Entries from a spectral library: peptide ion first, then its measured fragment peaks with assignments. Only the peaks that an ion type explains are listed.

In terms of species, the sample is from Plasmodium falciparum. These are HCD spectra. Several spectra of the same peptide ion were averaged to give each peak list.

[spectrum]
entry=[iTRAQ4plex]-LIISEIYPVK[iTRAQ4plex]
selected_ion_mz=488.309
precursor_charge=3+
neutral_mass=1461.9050
# m/z,INTENSITY,Ion
102.056,4,Imm-E
136.076,100,Imm-Y
145.109,12,intact tag
169.134,13,int. PV-28
197.130,3,int. PV
199.072,2,int. SE-18
217.083,1,int. SE
230.199,5,a1
233.130,2,int. YP-28
244.173,31,y3^2
258.195,22,b1
261.125,2,int. YP
274.190,1,y1-17
291.216,80,y1
325.705,2,y4^2
343.285,3,a2
371.279,33,b2
390.285,35,y2
456.370,5,a3
469.329,1,y3-18
484.365,25,b3
553.386,15,b4-18
571.397,8,b4
650.404,6,y4
672.445,3,a5
682.430,21,b5-18
700.440,24,b5
785.529,1,a6
813.525,5,b6
Chance of being right: 0.99

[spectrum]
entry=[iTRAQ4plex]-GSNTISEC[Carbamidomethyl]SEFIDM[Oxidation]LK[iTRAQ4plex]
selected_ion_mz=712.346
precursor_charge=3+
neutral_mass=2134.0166
# m/z,INTENSITY,Ion
102.055,23,Imm-E
133.044,18,Imm-C(cam)
145.109,17,intact tag
189.088,6,int. SE-28
199.072,14,int. SE-18
201.124,6,int. IS
217.083,19,int. SE
229.119,6,int. ID
263.071,5,int. DM[Oxidation]
291.216,100,y1
359.103,8,int. SEC[Carbamidomethyl]-18
377.115,8,int. SEC[Carbamidomethyl]
403.208,16,b3
404.301,38,y2
476.262,6,a4
486.245,32,b4-18
487.338,28,y3-64
504.256,47,b4
551.338,16,y3
589.346,6,a5
599.330,16,b5-18
602.366,36,y4-64
617.341,40,b5
666.365,31,y4
686.362,20,b6-18
704.374,16,b6
715.451,17,y5-64
779.451,14,y5
815.405,10,b7-18
833.418,17,b7
862.521,13,y6-64
926.520,9,y6
991.566,4,y7-64
993.445,6,b8
1062.466,5,b9-18
1209.522,10,b10
Chance of being right: 0.99

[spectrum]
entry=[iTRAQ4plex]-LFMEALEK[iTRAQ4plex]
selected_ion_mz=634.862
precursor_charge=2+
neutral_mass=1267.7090
# m/z,INTENSITY,Ion
145.109,76,intact tag
230.198,17,a1
258.194,26,b1
261.091,6,int. ME
274.188,2,y1-17
291.215,100,y1
332.128,9,int. MEA
377.268,3,a2
402.248,21,y2-18
405.262,22,b2
420.258,36,y2
508.309,8,a3
533.343,28,y3
536.304,12,b3
604.380,36,y4
625.857,4,precursor-18^2
637.351,3,a4
665.346,21,b4
715.413,8,y5-18
733.423,21,y5
736.383,17,b5
849.467,4,b6
864.463,21,y6
993.524,2,y7-18
1011.532,25,y7
Chance of being right: 0.99

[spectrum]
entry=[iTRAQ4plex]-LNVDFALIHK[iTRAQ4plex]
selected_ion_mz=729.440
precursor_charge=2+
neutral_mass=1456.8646
# m/z,INTENSITY,Ion
145.108,15,intact tag
230.197,2,a1
235.108,8,int. DF-28
258.193,3,b1
263.102,5,int. DF
291.215,64,y1
334.139,4,int. DFA
372.236,9,b2
410.263,20,y2-18
428.274,100,y2
443.309,22,a3
471.305,22,b3
541.358,35,y3
586.331,75,b4
654.442,18,y4
705.405,6,a5
720.430,4,precursor-18^2
725.480,12,y5
733.399,18,b5
804.437,34,b6
872.547,18,y6
917.521,17,b7
987.578,13,y7
1030.607,4,b8
1200.677,4,y9
Chance of being right: 0.99

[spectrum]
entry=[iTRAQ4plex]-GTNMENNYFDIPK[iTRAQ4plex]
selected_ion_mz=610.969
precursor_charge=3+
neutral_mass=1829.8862
# m/z,INTENSITY,Ion
102.055,11,Imm-E
136.076,96,Imm-Y
145.109,26,intact tag
194.639,6,y2^2
291.217,77,y1
388.271,100,y2
417.223,15,b3
501.356,9,y3
520.271,5,a4
548.266,13,b4
677.310,10,b5
763.454,5,y5
791.355,8,b6
905.398,12,b7
Chance of being right: 0.99